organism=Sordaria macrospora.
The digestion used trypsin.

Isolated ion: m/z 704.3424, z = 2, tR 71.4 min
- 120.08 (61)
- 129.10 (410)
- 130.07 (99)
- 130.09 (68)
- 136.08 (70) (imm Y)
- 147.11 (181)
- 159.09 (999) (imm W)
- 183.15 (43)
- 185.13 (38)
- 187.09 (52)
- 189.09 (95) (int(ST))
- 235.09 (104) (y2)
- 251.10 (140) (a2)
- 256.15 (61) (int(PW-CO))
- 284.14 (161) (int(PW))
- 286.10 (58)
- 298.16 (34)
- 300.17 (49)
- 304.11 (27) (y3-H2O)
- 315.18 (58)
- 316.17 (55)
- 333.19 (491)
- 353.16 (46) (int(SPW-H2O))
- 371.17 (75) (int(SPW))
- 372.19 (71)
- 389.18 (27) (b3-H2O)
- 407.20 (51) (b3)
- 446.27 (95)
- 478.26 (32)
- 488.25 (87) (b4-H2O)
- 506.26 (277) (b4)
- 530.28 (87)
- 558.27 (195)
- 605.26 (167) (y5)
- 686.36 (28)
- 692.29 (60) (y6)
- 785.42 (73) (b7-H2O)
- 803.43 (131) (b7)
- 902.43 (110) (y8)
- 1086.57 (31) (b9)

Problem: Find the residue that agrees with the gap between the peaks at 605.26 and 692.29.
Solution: The observed gap, 87.03, agrees with the residue mass of serine (S), 87.03.

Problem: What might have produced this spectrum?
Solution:
1. DYKVPLSPWSTD [0.99]

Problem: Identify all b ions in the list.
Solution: b3, b4, b7 and b9.

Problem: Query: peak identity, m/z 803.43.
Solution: m/z: 803.43 | Ion: b7 | Description: the first 7 residues (DYKVPLS), charge 1+